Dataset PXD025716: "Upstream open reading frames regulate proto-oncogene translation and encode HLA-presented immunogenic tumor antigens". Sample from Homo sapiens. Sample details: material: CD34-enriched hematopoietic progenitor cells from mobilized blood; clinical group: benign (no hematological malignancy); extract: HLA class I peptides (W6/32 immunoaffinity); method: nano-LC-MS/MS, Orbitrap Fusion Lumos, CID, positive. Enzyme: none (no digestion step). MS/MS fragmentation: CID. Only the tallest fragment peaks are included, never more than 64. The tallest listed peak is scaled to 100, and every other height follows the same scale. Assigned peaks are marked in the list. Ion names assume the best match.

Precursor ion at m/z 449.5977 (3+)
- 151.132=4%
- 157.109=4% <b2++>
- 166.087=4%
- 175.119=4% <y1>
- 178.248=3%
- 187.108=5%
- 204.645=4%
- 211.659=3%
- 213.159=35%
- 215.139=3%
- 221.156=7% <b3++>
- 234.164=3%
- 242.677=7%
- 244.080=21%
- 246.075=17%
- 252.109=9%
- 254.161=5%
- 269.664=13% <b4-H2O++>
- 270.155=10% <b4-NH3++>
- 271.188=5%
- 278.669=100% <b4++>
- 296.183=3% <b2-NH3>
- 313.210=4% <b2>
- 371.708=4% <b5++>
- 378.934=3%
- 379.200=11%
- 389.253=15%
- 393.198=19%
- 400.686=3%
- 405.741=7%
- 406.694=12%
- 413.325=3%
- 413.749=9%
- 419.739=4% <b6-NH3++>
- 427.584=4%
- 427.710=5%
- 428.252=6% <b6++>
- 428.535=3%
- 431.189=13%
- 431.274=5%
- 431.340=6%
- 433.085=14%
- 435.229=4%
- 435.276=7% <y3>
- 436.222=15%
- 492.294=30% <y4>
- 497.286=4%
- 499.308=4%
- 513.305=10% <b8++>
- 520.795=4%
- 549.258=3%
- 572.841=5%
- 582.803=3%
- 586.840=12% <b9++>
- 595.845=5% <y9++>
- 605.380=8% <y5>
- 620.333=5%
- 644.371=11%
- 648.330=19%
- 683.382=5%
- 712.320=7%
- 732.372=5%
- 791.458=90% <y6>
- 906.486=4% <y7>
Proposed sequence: RRKDWIGIFR (99%)
Mods: none
Share of listed intensity explained: 48%
Backbone bonds with an ion: 9 of 9
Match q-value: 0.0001
Protein match: Calcium-binding and coiled-coil domain-containing protein 2 (CALCOCO2, Q13137)
Species: Homo sapiens
Observed mass: 1345.771 Da
Stretches of unproven order: none